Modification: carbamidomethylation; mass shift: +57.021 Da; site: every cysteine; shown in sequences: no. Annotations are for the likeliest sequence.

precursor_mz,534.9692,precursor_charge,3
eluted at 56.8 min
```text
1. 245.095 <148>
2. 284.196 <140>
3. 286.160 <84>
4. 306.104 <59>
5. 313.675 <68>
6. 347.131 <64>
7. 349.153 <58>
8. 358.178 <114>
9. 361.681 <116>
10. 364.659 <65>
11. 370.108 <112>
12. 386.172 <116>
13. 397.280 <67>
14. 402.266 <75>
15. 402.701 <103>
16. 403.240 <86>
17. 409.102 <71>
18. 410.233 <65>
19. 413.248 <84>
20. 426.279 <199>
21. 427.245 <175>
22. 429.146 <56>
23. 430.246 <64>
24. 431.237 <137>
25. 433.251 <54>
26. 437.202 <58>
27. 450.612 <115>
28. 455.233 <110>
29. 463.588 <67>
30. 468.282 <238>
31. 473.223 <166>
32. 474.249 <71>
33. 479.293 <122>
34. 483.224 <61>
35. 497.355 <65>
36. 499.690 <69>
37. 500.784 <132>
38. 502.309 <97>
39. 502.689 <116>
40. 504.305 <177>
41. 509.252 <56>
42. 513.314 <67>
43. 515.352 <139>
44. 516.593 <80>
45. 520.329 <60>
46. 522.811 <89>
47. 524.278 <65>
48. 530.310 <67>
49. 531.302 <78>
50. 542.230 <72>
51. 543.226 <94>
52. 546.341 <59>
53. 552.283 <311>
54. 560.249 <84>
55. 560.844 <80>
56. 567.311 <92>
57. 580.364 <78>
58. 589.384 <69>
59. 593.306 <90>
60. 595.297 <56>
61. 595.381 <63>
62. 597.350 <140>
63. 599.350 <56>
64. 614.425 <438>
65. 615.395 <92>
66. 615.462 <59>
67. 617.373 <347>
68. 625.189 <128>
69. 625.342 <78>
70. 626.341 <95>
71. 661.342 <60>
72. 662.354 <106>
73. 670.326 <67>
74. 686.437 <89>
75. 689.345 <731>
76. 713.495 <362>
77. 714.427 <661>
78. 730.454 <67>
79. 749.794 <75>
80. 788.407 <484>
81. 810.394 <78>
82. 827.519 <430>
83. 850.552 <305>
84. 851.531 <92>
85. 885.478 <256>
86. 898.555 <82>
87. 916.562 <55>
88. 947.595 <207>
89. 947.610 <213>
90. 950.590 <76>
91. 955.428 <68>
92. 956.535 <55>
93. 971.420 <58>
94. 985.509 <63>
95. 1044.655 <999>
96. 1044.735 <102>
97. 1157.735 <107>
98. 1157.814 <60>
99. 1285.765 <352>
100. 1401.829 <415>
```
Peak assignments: {"402.266": "y4", "515.352": "y5 +L", "614.425": "y6 +V", "713.495": "y7 +V", "850.552": "y8 +H", "947.610": "y9 +P", "1044.655": "y10 +P", "1157.735": "y11 +L", "1401.829": "y13 +PM[Oxidation]", "429.146": "b4-NH3", "542.230": "b5-NH3", "437.202": "b8-NH3 2+", "284.196": "VLA internal", "358.178": "PM[Oxidation]L internal", "397.280": "VLAI internal", "455.233": "PM[Oxidation]LP internal", "530.310": "PPHVV internal", "546.341": "PHVVL internal", "552.283": "PM[Oxidation]LPP internal", "617.373": "PHVVLA internal", "689.345": "PM[Oxidation]LPPH internal"}
Sequences that fit:
#1 SNPM[Oxidation]LPPHVVLAIAK (prob. 99%)
Mods: oxidation on M4
Molecular formula: C73H123N19O19S
Calculated monoisotopic mass: 1601.8963 Da
Matched intensity: 37%
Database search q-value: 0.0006
Observed mass: 1601.886 Da
Residues whose order the peaks leave open: S1-N2, P3-M4, A12-K15

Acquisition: The sample was digested using trypsin. Spectrometer: timsTOF Pro.